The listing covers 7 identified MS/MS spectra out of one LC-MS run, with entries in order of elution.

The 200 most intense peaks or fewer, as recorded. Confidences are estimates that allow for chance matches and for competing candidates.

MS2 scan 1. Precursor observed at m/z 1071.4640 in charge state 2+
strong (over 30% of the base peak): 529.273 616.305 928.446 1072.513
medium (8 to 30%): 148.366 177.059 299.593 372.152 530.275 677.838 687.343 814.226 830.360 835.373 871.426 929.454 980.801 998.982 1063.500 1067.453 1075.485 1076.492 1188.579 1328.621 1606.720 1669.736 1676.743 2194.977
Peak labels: 928.446 (y9) | 529.273 (y4) | 616.305 (y5) | 871.426 (y8) | 1669.736 (y16) | 929.454 (y9 iso1) | 687.343 (y6) | 530.275 (y4 iso1) | 1076.492 (y10 iso1) | 1075.485 (y10) | 1328.621 (y13-64) | 1188.579 (y11) | 1067.453 (b11) | 835.373 (y16^2) | 372.152 (int NEAG)
Best candidate: SANEAGGYGM(ox)LM(ox)GPSASPQER
Match confidence: good
Modified residues: oxidation on M10 and oxidation on M12; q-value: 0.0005; Protein's organism: Synechocystis sp.

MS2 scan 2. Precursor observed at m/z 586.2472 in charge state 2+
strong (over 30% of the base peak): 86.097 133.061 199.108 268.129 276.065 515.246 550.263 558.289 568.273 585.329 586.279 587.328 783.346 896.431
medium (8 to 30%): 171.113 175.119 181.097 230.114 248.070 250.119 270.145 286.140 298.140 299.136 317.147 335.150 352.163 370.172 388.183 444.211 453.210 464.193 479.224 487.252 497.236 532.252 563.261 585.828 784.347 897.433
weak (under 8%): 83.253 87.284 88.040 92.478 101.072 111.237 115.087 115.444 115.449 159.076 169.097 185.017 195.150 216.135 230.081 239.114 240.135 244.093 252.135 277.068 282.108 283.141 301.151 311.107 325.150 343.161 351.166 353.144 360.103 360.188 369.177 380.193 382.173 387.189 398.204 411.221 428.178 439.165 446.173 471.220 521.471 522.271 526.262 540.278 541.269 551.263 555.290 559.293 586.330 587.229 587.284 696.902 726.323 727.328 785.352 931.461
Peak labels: 783.346 (y6) | 276.065 (b2) | 86.097 (immonium L/I) | 896.431 (y7) | 563.261 (y4) | 784.347 (y6 iso1) | 335.150 (y2) | 248.070 (a2) | 897.433 (y7 iso1) | 175.119 (y1) | 464.193 (y3) | 726.323 (y5) | 727.328 (y5 iso1) | 785.352 (y6 iso2) | 277.068 (b2 iso1) | 446.173 (b4) | 88.040 (a1)
Best candidate: DC(cam)LGYVEC(cam)R
Match confidence: firm
Modified residues: carbamidomethylation on C2 and carbamidomethylation on C8; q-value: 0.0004; Protein's organism: Synechocystis sp.

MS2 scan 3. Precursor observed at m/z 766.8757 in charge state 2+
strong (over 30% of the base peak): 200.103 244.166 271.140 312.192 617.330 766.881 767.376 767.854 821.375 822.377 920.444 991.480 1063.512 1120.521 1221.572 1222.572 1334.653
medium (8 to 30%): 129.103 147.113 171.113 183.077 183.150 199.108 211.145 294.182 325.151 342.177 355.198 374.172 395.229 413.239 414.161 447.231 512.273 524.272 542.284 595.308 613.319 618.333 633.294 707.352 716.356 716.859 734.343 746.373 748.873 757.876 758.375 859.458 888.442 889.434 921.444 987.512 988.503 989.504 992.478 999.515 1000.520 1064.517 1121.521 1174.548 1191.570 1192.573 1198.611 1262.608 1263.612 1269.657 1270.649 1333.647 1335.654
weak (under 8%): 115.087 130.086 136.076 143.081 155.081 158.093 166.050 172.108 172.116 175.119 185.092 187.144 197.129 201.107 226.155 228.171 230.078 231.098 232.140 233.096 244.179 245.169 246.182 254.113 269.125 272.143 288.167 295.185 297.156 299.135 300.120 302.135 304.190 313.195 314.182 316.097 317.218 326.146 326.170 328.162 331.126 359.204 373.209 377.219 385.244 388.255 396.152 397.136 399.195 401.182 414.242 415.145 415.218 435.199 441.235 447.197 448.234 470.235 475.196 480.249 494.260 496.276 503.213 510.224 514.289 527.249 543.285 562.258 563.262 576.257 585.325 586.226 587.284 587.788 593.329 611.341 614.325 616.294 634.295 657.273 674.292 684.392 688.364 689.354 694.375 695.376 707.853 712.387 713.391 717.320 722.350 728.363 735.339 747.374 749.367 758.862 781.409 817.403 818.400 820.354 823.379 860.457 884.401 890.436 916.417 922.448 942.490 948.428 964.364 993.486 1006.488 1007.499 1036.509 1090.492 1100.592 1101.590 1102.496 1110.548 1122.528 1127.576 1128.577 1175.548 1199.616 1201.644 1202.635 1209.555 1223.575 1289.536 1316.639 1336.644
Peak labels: 200.103 (b2) | 271.140 (b3) | 617.330 (y5) | 244.166 (y2) | 1063.512 (y9) | 1064.517 (y9 iso1) | 183.077 (b2-17) | 999.515 (y9-64) | 746.373 (y6) | 342.177 (b4) | 1333.647 (y12) | 618.333 (y5 iso1) | 1262.608 (y11) | 1191.570 (y10) | 757.876 (parent-18^2) | 859.458 (y7) | 1198.611 (y11-64) | 355.198 (y3-18) | 374.172 (int EPF) | 1000.520 (y9-64 iso1) | 758.375 (parent-18^2 iso1) | 147.113 (y1) | 1263.612 (y11 iso1) | 129.103 (y1-18) | 1174.548 (y10-17) | 325.151 (b4-17) | 1192.573 (y10 iso1) | 587.284 (y10-18^2) | 1127.576 (y10-64) | 1006.488 (y8) | 226.155 (y2-18) | 272.143 (b3 iso1) | 172.108 (a2) | 728.363 (y6-18) | 1175.548 (y10-17 iso1) | 373.209 (y3) | 747.374 (y6 iso1) | 587.788 (y10-18^2 iso1) | 254.113 (b3-17) | 674.292 (b7) | 1199.616 (y11-64 iso1) | 860.457 (y7 iso1) | 1128.577 (y10-64 iso1) | 942.490 (y8-64) | 201.107 (b2 iso1) | 470.235 (b5) | 328.162 (int AAQG) | 916.417 (b9) | 130.086 (y1-17) | 245.169 (y2 iso1) | 314.182 (a4) | 722.350 (y13-18^2) | 503.213 (int EPFE) | 1007.499 (y8 iso1) | 657.273 (b7-17) | 399.195 (int QAAQ)
Best candidate: AQAAQGM(ox)IEPFEPK
Match confidence: firm
Modified residues: oxidation on M7; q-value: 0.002; Protein's organism: Synechocystis sp.
Another precursor seems to contribute: DNTTIVAEGNEAAVK, charge 2, m/z 766.38; its peaks: 230.078 (b2) | 246.182 (y2) | 317.218 (y3) | 331.126 (b3) | 388.255 (y4) | 688.364 (y7) | 817.403 (y8) | 888.442 (y9) | 987.512 (y10) | 1100.592 (y11) | 1201.644 (y12)

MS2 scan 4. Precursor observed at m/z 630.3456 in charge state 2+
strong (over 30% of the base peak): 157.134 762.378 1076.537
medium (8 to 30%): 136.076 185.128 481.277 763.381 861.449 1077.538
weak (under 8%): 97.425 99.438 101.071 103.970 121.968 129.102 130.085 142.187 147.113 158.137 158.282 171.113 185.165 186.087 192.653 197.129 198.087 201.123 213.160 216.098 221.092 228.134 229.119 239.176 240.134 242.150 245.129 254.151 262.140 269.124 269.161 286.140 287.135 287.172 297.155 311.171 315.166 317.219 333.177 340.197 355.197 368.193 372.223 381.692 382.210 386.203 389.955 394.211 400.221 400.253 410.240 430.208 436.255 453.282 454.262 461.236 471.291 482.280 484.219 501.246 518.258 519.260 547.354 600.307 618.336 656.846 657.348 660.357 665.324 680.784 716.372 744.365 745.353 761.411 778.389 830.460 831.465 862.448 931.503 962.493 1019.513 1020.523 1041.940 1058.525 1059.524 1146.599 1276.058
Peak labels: 311.171 (b4-18) | 262.140 (y2) | 147.113 (y1) | 171.113 (b2) | 931.503 (y9) | 228.134 (b3) | 660.357 (y6) | 129.102 (y1-18) | 830.460 (y8) | 1146.599 (y12) | 831.465 (y8 iso1) | 130.085 (y1-17)
Best candidate: LGGTTAVDLAVDK
Match confidence: good
Modified residues: none; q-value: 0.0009; Protein's organism: Synechocystis sp.

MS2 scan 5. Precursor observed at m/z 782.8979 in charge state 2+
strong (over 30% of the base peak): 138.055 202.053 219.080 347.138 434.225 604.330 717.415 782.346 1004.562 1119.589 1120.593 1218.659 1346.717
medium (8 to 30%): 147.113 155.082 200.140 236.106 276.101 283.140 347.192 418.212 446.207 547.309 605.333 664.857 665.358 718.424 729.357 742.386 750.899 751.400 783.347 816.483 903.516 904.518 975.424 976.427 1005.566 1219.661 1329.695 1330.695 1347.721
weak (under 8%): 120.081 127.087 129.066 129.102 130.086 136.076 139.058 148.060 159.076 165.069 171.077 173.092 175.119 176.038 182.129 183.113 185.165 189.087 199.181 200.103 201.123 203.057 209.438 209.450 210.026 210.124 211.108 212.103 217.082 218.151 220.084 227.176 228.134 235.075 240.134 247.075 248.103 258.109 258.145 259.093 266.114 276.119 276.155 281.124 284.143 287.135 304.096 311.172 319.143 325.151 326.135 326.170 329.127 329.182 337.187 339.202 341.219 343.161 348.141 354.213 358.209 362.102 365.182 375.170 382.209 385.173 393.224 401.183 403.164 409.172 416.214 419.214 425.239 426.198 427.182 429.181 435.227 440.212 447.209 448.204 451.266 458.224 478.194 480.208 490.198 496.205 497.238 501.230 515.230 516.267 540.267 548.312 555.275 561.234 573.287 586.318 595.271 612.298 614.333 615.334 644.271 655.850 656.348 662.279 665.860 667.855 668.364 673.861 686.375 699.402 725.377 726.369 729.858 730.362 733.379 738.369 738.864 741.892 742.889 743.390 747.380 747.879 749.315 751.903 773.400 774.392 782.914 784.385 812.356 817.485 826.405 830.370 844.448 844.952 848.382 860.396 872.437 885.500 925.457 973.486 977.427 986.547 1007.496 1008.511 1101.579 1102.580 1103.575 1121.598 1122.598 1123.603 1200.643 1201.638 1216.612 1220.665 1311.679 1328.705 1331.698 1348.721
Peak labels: 1119.589 (y11) | 219.080 (b2) | 347.138 (b3) | 604.330 (y6) | 1120.593 (y11 iso1) | 1218.659 (y12) | 717.415 (y7) | 434.225 (y4) | 1346.717 (y13) | 1004.562 (y10) | 903.516 (y9) | 1219.661 (y12 iso1) | 1329.695 (y13-17) | 446.207 (b4) | 1347.721 (y13 iso1) | 664.857 (y13-18^2) | 816.483 (y8) | 750.899 (parent-64^2) | 200.140 (int QV-28) | 283.140 (b3-64) | 418.212 (a4) | 155.082 (b2-64) | 751.400 (parent-64^2 iso1) | 1005.566 (y10 iso1) | 605.333 (y6 iso1) | 665.358 (y13-18^2 iso1) | 718.424 (y7 iso1) | 347.192 (y3) | 147.113 (y1) | 276.101 (int M(ox)Q) | 547.309 (y5) | 1330.695 (y13-17 iso1) | 904.518 (y9 iso1) | 171.077 (int TS-18) | 1101.579 (y11-18) | 228.134 (int QV) | 343.161 (int QVD) | 276.155 (y2) | 348.141 (b3 iso1) | 1328.705 (y13-18) | 1121.598 (y11 iso2) | 561.234 (b5) | 375.170 (int M(ox)QV) | 435.227 (y4 iso1) | 183.113 (int LS-18) | 258.145 (y2-18) | 817.485 (y8 iso1) | 129.102 (y1-18) | 220.084 (b2 iso1) | 382.209 (b4-64) | 1102.580 (y11-18 iso1) | 1200.643 (y12-18) | 319.143 (a3) | 130.086 (y1-17) | 490.198 (int M(ox)QVD) | 1348.721 (y13 iso2) | 830.370 (b8-18) | 447.209 (b4 iso1) | 429.181 (b4-17) | 665.860 (y13-18^2 iso2) | 1220.665 (y12 iso2) | 747.380 (y14^2) | 497.238 (b5-64) | 751.903 (parent-64^2 iso2) | 986.547 (y10-18) | 662.279 (b6) | 201.123 (int LS) | 1331.698 (y13-17 iso2) | 419.214 (a4 iso1) | 774.392 (parent-17^2) | 329.182 (y3-18) | 784.385 (b8-64) | 1201.638 (y12-18 iso1) | 189.087 (int TS) | 329.127 (b3-18) | 749.315 (b7) | 699.402 (y7-18) | 217.082 (int DT) | 284.143 (b3-64 iso1) | 848.382 (b8) | 159.076 (int SA) | 644.271 (b6-18) | 738.369 (y14-18^2) | 738.864 (y14-18^2 iso1) | 548.312 (y5 iso1) | 673.861 (y13^2) | 1122.598 (y11 iso3) | 885.500 (y9-18) | 1103.575 (y11-18 iso2) | 416.214 (y4-18) | 747.879 (y14^2 iso1) | 586.318 (y6-18)
Best candidate: AM(ox)QVDTSVLGLSAEK
Match confidence: firm
Modified residues: oxidation on M2; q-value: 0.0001; Protein's organism: Synechocystis sp.

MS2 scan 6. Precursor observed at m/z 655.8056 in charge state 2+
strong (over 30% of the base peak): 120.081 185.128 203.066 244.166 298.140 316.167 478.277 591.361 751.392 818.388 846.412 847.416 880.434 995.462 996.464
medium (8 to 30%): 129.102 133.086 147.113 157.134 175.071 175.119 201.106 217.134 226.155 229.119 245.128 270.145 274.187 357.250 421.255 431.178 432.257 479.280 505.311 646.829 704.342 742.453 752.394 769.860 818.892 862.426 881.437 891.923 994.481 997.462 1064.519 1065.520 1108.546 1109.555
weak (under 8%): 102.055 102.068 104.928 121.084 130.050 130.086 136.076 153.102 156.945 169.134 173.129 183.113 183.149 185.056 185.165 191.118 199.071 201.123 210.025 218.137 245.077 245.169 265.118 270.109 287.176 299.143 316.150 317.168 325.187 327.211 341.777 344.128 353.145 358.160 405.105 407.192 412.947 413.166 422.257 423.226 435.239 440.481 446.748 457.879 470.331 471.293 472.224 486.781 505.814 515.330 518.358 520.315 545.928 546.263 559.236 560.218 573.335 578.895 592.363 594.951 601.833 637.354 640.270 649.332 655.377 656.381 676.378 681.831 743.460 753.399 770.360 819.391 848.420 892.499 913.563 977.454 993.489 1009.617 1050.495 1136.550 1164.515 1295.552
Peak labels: 995.462 (y8) | 120.081 (immonium F) | 880.434 (y7) | 478.277 (y4) | 996.464 (y8 iso1) | 751.392 (y6) | 298.140 (b3-18) | 591.361 (y5) | 203.066 (b2) | 175.071 (a2) | 175.119 (y1) | 881.437 (y7 iso1) | 274.187 (y2) | 752.394 (y6 iso1) | 229.119 (int LD) | 1108.546 (y9) | 479.280 (y4 iso1) | 431.178 (b4) | 997.462 (y8 iso2) | 421.255 (y3) | 1109.555 (y9 iso1) | 862.426 (y7-18) | 316.150 (b3) | 592.363 (y5 iso1) | 245.077 (int DE) | 201.123 (int SL) | 173.129 (int SL-28) | 185.056 (b2-18) | 753.399 (y6 iso2) | 413.166 (b4-18) | 422.257 (y3 iso1) | 560.218 (b5) | 121.084 (immonium F iso1) | 977.454 (y8-18) | 405.105 (int DEC(cam)) | 546.263 (y9-17^2) | 183.113 (int SL-18) | 358.160 (int LDE) | 299.143 (b3-18 iso1) | 102.055 (immonium E)
Best candidate: DSLDEC(cam)LGFVR
Match confidence: firm
Modified residues: carbamidomethylation on C6; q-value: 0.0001; Protein's organism: Synechocystis sp.

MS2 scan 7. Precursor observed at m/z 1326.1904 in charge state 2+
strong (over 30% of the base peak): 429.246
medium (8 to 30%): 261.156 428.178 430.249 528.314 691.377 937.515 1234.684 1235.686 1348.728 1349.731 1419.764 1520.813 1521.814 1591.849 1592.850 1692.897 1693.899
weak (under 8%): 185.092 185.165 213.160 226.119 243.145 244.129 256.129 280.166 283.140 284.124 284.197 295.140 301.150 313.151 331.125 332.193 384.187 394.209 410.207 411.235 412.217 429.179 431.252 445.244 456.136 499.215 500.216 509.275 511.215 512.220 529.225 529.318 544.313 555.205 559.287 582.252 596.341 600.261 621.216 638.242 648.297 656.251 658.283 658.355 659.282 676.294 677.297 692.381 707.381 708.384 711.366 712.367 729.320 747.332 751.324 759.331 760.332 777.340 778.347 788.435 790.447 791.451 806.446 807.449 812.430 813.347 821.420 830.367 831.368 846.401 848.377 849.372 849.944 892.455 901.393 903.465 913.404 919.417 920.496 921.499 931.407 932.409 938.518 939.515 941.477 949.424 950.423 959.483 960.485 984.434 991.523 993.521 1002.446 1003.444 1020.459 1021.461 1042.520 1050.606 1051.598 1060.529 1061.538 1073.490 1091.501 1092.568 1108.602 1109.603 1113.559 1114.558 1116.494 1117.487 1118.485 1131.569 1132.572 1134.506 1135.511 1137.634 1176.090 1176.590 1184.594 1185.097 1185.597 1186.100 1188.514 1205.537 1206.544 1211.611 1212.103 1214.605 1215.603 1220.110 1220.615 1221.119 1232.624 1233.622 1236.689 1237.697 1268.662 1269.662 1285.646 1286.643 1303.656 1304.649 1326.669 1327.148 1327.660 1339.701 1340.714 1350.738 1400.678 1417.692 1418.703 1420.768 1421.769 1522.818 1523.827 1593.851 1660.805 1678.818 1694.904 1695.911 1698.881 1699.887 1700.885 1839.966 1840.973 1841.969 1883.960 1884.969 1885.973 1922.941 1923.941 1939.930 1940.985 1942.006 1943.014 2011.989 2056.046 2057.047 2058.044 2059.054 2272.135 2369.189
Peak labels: 429.246 (y4) | 1234.684 (y11) | 430.249 (y4 iso1) | 1235.686 (y11 iso1) | 428.178 (int PSQD) | 691.377 (y6) | 528.314 (y5) | 1521.814 (y14 iso1) | 1520.813 (y14) | 1693.899 (y16 iso1) | 261.156 (y2) | 1592.850 (y15 iso1) | 1348.728 (y12) | 1349.731 (y12 iso1) | 1692.897 (y16) | 1419.764 (y13) | 937.515 (y8) | 1591.849 (y15) | 1420.768 (y13 iso1) | 790.447 (y7) | 313.151 (int PSQ) | 938.518 (y8 iso1) | 1236.689 (y11 iso2) | 1840.973 (y17 iso1) | 692.381 (y6 iso1) | 1185.097 (y22^2 iso1) | 283.140 (int ANP) | 213.160 (b2) | 1694.904 (y16 iso2) | 529.225 (int PSQDT) | 676.294 (int PSQDTF) | 412.217 (y4-17) | 1839.966 (y17) | 529.318 (y5 iso1) | 411.235 (y4-18) | 295.140 (int PSQ-18) | 2057.047 (y19 iso1) | 1522.818 (y14 iso2) | 1593.851 (y15 iso2) | 707.381 (int PSLFVY) | 429.179 (int PSQD iso1) | 1185.597 (y22^2 iso2) | 1220.615 (y23^2 iso1) | 791.451 (y7 iso1) | 1184.594 (y22^2) | 1350.738 (y12 iso2) | 959.483 (b9) | 1841.969 (y17 iso2) | 1421.769 (y13 iso2) | 1176.090 (y22-17^2) | 185.165 (a2) | 1131.569 (b11) | 332.193 (y3) | 2056.046 (y19) | 1221.119 (y23^2 iso2) | 284.197 (b3) | 1176.590 (y22-17^2 iso1) | 1418.703 (b14 iso1) | 1417.692 (b14) | 431.252 (y4 iso2) | 2058.044 (y19 iso2) | 544.313 (int PSLFV) | 1050.606 (y9) | 1211.611 (y23-17^2) | 384.187 (int APSQ) | 445.244 (int PSLF) | 1304.649 (b13 iso1) | 1060.529 (b10) | 244.129 (y2-17) | 1400.678 (b14-17) | 960.485 (b9 iso1) | 1186.100 (y22^2 iso3) | 1113.559 (b11-18) | 1042.520 (b10-18) | 1132.572 (b11 iso1) | 1303.656 (b13) | 1220.110 (y23^2) | 185.092 (int PS) | 677.297 (int PSQDTF iso1) | 711.366 (b7) | 1061.538 (b10 iso1) | 410.207 (int FVY) | 939.515 (y8 iso2) | 1214.605 (b12-18) | 256.129 (int APS) | 941.477 (b9-18) | 1137.634 (y10) | 1232.624 (b12) | 1233.622 (b12 iso1) | 1286.643 (b13-18 iso1) | 596.341 (b6) | 708.384 (int PSLFVY iso1) | 1212.103 (y23-17^2 iso1) | 1285.646 (b13-18) | 1695.911 (y16 iso3) | 509.275 (int FVYV) | 2059.054 (y19 iso3) | 712.367 (b7 iso1) | 1523.827 (y14 iso3) | 1237.697 (y11 iso3) | 1114.558 (b11-18 iso1) | 243.145 (y2-18) | 1215.603 (b12-18 iso1) | 331.125 (int SQD)
Best candidate: IVAPSQDTFTATANPSLFVYVPANK
Match confidence: firm
Modified residues: none; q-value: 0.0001; Protein's organism: Synechocystis sp.

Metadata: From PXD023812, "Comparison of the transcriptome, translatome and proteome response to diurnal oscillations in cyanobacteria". The origin of the sample is Synechocystis sp. PCC 6803 substr. GT-I. Sample conditions: strain: PCC 6803 substrain GT-I; material: cells; medium: BG-11; setting: turbidostat photobioreactor, artificial day-night light regime, 7% CO2. Enzyme used for proteolysis: trypsin. For these measurements the instrument was Q Exactive HF and fragmentation was done by HCD.